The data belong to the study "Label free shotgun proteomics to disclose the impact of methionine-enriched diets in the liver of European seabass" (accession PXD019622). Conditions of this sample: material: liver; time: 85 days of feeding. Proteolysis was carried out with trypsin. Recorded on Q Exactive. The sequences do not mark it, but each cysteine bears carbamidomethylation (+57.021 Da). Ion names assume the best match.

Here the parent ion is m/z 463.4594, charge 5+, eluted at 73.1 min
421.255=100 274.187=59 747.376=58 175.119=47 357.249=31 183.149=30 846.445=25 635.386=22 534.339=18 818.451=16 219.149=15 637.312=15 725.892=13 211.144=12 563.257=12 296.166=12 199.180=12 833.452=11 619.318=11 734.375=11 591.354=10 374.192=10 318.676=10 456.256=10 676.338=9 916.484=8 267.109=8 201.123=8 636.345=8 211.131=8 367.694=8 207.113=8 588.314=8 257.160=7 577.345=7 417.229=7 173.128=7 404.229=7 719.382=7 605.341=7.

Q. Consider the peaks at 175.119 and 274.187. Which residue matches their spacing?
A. That is a gap of 99.068, so it matches valine (V) (residue mass 99.068).

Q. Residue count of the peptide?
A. It has 19 residues.

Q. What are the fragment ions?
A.
175.119  y_1 +R
274.187  y_2 +V
421.255  y_3 +F
211.131  y_3++
534.339  y_4 +I
635.386  y_5 +T
456.256  b_4
619.318  b_5 +Y
747.376  b_6 +Q
374.192  b_6++
846.445  b_7 +V
725.892  b_12++
257.160  y_2-NH3
404.229  y_3-NH3
719.382  a_6
818.451  a_7
173.128  internal VT-CO
183.149  internal PL-CO
201.123  internal VT
211.144  internal PL
267.109  internal EH
563.257  internal RDYQ
605.341  internal PLKEH

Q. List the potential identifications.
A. AIRDYQVPLKEHEVTIFVR (very high, 99%)

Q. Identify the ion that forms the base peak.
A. The signal at m/z 421.255 corresponds to y_3, namely the last 3 residues (FVR), charge 1+.

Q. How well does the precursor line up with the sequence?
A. We calculate m/z 463.4601, so the error is -1.5 ppm.

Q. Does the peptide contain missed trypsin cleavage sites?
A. The enzyme failed to cut after R3 and K10, giving a count of 2.

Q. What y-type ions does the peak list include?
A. y1, y2, y3, y4 and y5.